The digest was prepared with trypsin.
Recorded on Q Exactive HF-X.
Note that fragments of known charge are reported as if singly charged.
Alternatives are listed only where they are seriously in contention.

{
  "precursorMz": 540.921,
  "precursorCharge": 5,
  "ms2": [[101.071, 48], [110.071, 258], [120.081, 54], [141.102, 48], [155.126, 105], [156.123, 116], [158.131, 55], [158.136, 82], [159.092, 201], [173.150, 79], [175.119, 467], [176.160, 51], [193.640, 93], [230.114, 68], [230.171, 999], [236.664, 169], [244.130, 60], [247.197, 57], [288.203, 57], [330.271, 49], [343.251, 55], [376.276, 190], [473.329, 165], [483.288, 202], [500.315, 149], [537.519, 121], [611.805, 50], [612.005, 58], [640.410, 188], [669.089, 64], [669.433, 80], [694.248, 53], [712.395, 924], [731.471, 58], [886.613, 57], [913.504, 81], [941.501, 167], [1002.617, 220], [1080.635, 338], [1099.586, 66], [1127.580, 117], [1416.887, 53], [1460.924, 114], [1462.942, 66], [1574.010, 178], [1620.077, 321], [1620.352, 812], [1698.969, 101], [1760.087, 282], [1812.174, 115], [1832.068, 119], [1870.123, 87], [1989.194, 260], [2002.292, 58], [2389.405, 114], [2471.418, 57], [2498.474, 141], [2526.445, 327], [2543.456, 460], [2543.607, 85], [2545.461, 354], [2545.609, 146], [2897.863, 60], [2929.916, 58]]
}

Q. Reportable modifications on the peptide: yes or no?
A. Yes, namely a TMT 6/10/11-plex tag on the N-terminus, a TMT 6/10/11-plex tag on K10 and a TMT 6/10/11-plex tag on K14.

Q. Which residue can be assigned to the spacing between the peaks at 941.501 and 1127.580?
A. A residue mass of 186.079, that of tryptophan (W), matches the observed gap of 186.079.

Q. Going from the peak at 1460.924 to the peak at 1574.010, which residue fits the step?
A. The gap is 113.086, which matches leucine or isoleucine (L/I), residue mass 113.084.

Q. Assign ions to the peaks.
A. 175.119 (y1), 669.433 (y3), 1002.617 (y6), 1460.924 (y8), 1574.010 (y9), 1760.087 (y10), 1989.194 (y12), 193.640 (b1²⁺), 500.315 (b2), 712.395 (b4), 941.501 (b6), 1127.580 (b7), 1698.969 (b10), 2389.405 (b14), 1870.123 (y11-H2O), 483.288 (b2-NH3), 913.504 (a6), 1099.586 (a7), 537.519 (prec-NH3⁵⁺), 230.114 (int(TQ)), 101.071 (immonium Q), 110.071 (immonium H), 159.092 (immonium W), 230.171 (cleaved tag)

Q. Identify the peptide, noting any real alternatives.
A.
- [+229.1629]-RNPDTQWITK[+229.1629]PVHK[+229.1629]HR 99%

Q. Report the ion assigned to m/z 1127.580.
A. It is b7 at m/z 1127.580: the first 7 residues (RNPDTQW), charge 1+.

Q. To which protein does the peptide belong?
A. Large ribosomal subunit protein eL15 (RPL15, P61313), residues 144 to 159.

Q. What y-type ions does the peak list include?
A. y1, y3, y6, y8, y9, y10 and y12.